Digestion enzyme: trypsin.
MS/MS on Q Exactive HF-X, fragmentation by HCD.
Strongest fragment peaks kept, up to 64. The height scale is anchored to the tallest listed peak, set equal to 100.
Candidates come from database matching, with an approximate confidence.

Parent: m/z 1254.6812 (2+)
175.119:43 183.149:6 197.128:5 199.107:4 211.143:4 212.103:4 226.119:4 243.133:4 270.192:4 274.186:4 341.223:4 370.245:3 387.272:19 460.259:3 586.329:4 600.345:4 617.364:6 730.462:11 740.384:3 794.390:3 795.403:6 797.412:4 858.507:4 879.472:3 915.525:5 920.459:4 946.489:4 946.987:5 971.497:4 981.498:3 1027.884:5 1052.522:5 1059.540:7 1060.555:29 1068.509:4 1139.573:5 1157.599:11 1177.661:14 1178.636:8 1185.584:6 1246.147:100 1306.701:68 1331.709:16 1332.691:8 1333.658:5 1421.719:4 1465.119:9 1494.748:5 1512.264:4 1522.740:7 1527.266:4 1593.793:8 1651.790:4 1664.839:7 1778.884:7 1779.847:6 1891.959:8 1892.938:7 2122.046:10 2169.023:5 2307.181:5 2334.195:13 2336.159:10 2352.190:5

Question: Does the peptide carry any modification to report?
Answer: No modifications to list.

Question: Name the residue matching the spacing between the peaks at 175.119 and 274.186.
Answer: The gap comes to 99.067. The residue that fits is valine (V), residue mass 99.068.

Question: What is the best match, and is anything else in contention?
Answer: RLAYLLQQTDEYVANLTELVR 0.99

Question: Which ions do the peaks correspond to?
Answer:
* 175.12 = y1+
* 274.19 = y2+
* 387.27 = y3+
* 617.36 = y5+
* 915.53 = y8+
* 1177.66 = y10+
* 1306.70 = y11+
* 1421.72 = y12+
* 270.19 = b2+
* 730.46 = b6+
* 858.51 = b7+
* 1331.71 = b11+
* 1494.75 = b12+
* 797.41 = b13++
* 1664.84 = b14+
* 1778.88 = b15+
* 1891.96 = b16+
* 946.49 = b16++
* 2122.05 = b18+
* 2334.20 = b20+
* 370.25 = y3-NH3+
* 600.35 = b5-NH3+
* 1052.52 = b18-H2O++
* 1246.15 = precursor-NH3++
* 243.13 = int EL
* 946.99 = b16++ M+1

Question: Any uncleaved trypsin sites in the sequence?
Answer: The chain stayed uncut after R1, which makes 1.

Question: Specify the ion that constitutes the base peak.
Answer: m/z 1246.147 is identified as precursor-NH3++, representing the whole peptide after loss of ammonia.

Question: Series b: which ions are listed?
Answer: b2, b6, b7, b11, b12, b13, b14, b15, b16, b18 and b20.